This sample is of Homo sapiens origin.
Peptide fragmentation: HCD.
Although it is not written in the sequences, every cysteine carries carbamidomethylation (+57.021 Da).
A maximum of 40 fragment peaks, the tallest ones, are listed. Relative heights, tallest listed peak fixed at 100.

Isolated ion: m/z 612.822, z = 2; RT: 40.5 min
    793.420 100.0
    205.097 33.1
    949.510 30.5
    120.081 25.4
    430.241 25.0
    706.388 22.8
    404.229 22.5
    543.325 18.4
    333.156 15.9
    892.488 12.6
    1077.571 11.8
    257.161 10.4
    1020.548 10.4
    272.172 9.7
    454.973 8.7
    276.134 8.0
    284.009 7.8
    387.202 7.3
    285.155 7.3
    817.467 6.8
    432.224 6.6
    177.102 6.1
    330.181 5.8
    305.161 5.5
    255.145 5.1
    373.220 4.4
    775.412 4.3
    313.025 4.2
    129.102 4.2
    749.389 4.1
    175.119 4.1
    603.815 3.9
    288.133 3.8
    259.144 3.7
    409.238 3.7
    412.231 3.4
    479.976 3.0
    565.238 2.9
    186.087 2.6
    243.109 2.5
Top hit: FGAGVSYIGTPR
Confidence: 99%
Alternative assignments: none in contention
PTMs: none; Elemental formula: C56H85N15O16; Monoisotopic mass: 1223.6299 Da; Share of listed intensity explained: 83%; Protein match: Condensin-2 complex subunit D3 (NCAPD3, P42695); Species: Homo sapiens; Neutral mass: 1223.629 Da
Matched peaks: 120.081 (F immonium) | 175.119 (y1) | 177.102 (a2) | 186.087 (GAG internal) | 205.097 (b2) | 255.145 (y2-17) | 272.172 (y2) | 276.134 (b3) | 285.155 (GAGV internal) | 305.161 (a4) | 333.156 (b4) | 373.220 (y3) | 404.229 (a5) | 412.231 (y4-18) | 430.241 (y4) | 432.224 (b5) | 543.325 (y5) | 603.815 (prec-18(2+)) | 706.388 (y6) | 775.412 (y7-18) | 793.420 (y7) | 892.488 (y8) | 949.510 (y9) | 1020.548 (y10) | 1077.571 (y11)